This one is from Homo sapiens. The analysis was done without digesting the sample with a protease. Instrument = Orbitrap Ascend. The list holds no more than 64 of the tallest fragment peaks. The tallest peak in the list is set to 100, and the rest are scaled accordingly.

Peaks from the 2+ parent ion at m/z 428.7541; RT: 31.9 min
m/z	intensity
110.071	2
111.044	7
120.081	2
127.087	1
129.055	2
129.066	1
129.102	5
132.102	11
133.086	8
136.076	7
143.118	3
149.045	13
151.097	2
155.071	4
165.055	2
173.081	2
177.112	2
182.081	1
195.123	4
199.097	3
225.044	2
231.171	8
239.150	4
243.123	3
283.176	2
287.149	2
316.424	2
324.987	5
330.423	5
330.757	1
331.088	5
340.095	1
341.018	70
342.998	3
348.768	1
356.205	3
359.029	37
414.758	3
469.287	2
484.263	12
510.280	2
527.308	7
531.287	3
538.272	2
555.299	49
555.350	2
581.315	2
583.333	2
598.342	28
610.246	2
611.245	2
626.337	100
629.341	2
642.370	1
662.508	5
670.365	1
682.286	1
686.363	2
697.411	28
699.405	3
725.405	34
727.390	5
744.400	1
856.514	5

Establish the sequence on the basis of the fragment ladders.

The precursor at m/z 428.7541, charge 2+, has a neutral mass of 855.494 Da.

Here is the b series, read from the N-terminus and starting from a proton (1.007):
b? 356.205: +355.198 = a gap that this step does not resolve
b? 484.263: +128.058 = Q
b? 555.299: +71.036 = A
b? 626.337: +71.038 = A
b? 725.405: +99.068 = V
Between the last b ion and the whole peptide (MH+ - H2O): 113.09 = L/I

What the steps support is [gap 355.198]QAAVL; they leave the rest open. Read L as L or I.

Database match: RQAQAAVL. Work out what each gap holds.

355.198: RQA, 355.197 by calculation
The peptide's calculated mass is 855.493 Da.

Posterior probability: 99%
Fragment ions:
132.102 y1
231.171 y2
356.205 b3
484.263 b4
527.308 a5
538.272 b5-NH3
555.299 b5
598.342 a6
626.337 b6
697.411 a7
725.405 b7
Looks chimeric with: NRVVNSGL (2+), giving b4 469.287, b5 583.333, b6 670.365, b7 727.390